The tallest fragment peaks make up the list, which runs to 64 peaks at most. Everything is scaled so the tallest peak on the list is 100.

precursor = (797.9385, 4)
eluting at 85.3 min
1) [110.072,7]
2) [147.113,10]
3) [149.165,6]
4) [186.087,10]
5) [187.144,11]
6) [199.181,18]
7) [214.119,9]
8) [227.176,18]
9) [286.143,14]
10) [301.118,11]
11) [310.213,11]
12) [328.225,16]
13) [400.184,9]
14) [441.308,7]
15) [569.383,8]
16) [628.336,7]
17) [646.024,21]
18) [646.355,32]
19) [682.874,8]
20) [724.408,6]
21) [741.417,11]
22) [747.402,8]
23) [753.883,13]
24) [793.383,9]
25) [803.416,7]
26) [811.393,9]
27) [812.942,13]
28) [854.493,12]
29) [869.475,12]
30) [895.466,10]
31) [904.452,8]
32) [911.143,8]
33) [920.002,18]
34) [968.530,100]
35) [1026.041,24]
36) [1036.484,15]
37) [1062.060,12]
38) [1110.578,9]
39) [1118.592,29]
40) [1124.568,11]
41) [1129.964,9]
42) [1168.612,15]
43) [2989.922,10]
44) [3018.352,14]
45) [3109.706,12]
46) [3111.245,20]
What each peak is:
147.113  y_1 +K
812.942  y_14^2+
869.475  y_15^2+ +I
920.002  y_16^2+ +T
968.530  y_17^2+ +P
646.024  y_17^3+
1026.041  y_18^2+ +D
1118.592  y_20^2+ +NA
227.176  b_2 +LL
328.225  b_3 +T
441.308  b_4 +L
741.417  b_7 +QDG
854.493  b_8 +L
310.213  b_3-H2O
199.181  a_2
186.087  internal NA
214.119  internal VN
286.143  internal DGL
400.184  internal VNAD
110.072  H immonium
646.355  y_17^3+ 13C
Best candidate: LLTLQDGLVNADPTILFHTC(cam)HSIAQVIAK
Assignment confidence: 0.90
Calculated mass: 3187.7064 Da | Error: +5.8 ppm | Intensity explained: 61% | Backbone bonds with an ion: 12 of 28 | Organism: Mus musculus | Observed mass: 3187.725 Da | Stretches of unproven order: Q5-G7, N10-A11, L16-A28

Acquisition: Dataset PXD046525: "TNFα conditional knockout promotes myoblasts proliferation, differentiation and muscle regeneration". Sample organism: Mus musculus. Digested with trypsin. The peptide ions were fragmented by HCD; the mass spectrometer was Orbitrap Exploris 480.